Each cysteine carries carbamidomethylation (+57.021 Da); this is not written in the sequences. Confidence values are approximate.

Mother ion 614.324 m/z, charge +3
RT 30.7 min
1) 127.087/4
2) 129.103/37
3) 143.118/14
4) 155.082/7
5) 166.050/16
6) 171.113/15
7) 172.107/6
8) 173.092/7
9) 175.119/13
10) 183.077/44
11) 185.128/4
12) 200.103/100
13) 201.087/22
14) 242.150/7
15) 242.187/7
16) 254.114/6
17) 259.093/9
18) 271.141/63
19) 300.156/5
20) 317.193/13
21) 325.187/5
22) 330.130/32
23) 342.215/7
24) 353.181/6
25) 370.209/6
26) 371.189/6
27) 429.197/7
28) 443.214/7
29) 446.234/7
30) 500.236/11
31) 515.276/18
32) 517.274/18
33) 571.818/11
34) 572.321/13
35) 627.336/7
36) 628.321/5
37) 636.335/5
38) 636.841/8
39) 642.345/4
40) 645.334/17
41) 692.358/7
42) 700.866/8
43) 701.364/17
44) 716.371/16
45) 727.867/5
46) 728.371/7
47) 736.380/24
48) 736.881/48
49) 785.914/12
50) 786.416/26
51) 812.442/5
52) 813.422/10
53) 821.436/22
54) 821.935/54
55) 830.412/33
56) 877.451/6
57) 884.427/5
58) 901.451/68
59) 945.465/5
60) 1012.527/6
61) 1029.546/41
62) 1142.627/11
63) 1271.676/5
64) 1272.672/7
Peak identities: internal AV-28 (143.118), internal AV (171.113), a2 (172.107), internal AE-28 (173.092), y1 (175.119), b2-17 (183.077), b2 (200.103), internal AE (201.087), internal AVA (242.150), internal IK (242.187), b3-17 (254.114), internal EE (259.093), b3 (271.141), internal VAE (300.156), y3 (317.193), internal AEE (330.130), a4 (342.215), b4-17 (353.181), b4 (370.209), internal VAEE (429.197), internal AEEI (443.214), y4 (446.234), y10^2 (515.276), y5 (517.274), y11^2 (571.818), y11^2+i (572.321), y12-18^2 (627.336), y12^2 (636.335), y6 (645.334), y13^2 (700.866), y7 (716.371), y14-17^2 (727.867), y14-17^2+i (728.371), y14^2 (736.380), y15^2 (785.914), y16^2 (821.436), y8 (830.412), y9-17 (884.427), y9 (901.451), y10-17 (1012.527), y10 (1029.546), y11 (1142.627), y12 (1271.676), y12+i (1272.672)
Proposed peptide: AQAVAEEIKANAQAEAAR [0.99]
Modifications: none; Formula: C76H129N25O28; Calculated mass: 1839.9439 Da; Matched intensity: 73%; Bond coverage: 15 of 17; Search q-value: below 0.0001; Residues whose order the peaks leave open: A1-Q2

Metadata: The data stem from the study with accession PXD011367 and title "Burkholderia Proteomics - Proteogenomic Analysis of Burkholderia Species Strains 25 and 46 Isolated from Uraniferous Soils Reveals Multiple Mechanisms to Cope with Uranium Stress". The sample material stems from Burkholderia sp. H5.7(2011). Sample details: strain: SRS-46; genome: SAMN08567954; material: cells; treatment: untreated (no uranium); dose: 0 µM uranium; time: 1 day; medium: 4 M medium with 0.04% yeast extract. Digestion of the proteins employed trypsin. Instrument for these spectra: Q Exactive.